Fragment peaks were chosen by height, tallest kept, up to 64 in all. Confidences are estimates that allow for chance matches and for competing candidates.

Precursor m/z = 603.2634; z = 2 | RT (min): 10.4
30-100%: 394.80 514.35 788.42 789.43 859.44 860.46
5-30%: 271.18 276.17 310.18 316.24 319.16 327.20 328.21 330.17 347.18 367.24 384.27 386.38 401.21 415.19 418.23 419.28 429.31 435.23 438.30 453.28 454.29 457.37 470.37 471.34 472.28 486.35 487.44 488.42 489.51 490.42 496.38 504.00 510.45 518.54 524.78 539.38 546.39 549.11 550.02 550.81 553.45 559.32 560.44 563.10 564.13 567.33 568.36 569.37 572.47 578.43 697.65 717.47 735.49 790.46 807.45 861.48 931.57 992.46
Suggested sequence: WC[+57.0215]APQQGAC[+57.0215]K
Confidence: almost certain, 99%
Modifications: carbamidomethylation on C2 and carbamidomethylation on C9
Elemental formula: C50H76N16O15S2
Intensity explained: 43%
Backbone bonds with an ion: 4 of 9
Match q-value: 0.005
Measured neutral mass: 1204.512 Da
Termini: one end was not made by the enzyme
Order taken from the database: P4-Q6, G7-K10
Fragment matches:
ion	m/z
y4	435.23
y7	788.42
y7^2+	394.80
y8	859.44
y9^2+	510.45
b2	347.18
b3	418.23
a2	319.16
b3 iso1	419.28
y7 iso1	789.43
y8 iso1	860.46

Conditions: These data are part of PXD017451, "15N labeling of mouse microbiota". The study follows the in vivo turnover of gut microbiota proteins in mice by feeding a 15N-labelled diet and collecting stool over 10 time points. Heavy-labelled samples were mixed 1:1 with an unlabelled day 0 reference and analysed by metaproteomics with protein stable isotope probing. The sample: organism: Mus musculus gut microbiota; material: stool; treatment: 15N-labelled diet; mixture: labelled sample plus unlabelled day 0 reference. The protein sample was treated with trypsin for digestion. Acquired on LTQ Orbitrap Elite with CID. Fragment tolerance: 0.5 m/z.